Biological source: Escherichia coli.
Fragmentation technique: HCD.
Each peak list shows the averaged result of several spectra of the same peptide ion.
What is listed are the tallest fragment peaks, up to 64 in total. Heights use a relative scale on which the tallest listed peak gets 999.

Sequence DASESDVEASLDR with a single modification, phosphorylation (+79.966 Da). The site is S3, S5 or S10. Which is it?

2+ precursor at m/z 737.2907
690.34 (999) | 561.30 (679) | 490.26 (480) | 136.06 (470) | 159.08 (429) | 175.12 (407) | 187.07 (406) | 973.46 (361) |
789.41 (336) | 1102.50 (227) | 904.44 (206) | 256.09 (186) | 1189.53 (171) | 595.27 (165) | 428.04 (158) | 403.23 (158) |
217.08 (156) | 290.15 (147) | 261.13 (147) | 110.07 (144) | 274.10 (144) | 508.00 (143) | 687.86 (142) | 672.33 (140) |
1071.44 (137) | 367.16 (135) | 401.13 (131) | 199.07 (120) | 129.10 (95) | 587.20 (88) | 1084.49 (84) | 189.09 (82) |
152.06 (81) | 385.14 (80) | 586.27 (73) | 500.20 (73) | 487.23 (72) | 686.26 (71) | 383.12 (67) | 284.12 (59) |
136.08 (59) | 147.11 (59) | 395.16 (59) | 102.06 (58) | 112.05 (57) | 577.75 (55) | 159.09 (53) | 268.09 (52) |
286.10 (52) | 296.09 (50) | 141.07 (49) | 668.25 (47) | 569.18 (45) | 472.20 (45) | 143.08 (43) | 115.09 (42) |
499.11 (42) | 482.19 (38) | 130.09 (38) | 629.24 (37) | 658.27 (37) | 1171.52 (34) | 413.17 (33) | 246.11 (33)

The site of modification is S5; the peptide is DASES[Phospho]DVEASLDR. What is seen for b3 at 274.10 and y9 at 1071.44 fits S5 and does not fit S3. Ion evidence (y4 at 490.26, y5 at 561.30 and y6 at 690.34) fits S5, not S10.

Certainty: 99%
Assigned peaks: immonium E 102.06 | a2 159.08 | y1 175.12 | b2 187.07 | int(SE-CO) 189.09 | int(SE-H2O) 199.07 | int(SE) 217.08 | a3 246.11 | b3-H2O 256.09 | b3 274.10 | y2 290.15 | b4-H2O 385.14 | y3 403.23 | y9-H3PO4^2+ 487.23 | y4 490.26 | int(SES[Phospho]D) 499.11 | y5 561.30 | b6-H3PO4 587.20 | y11-H3PO4^2+ 595.27 | y6-H2O 672.33 | b7-H3PO4 686.26 | y6 690.34 | y7 789.41 | y8 904.44 | y9-H3PO4 973.46 | y9 1071.44 | y10-H3PO4 1102.50 | y11-H3PO4 1189.53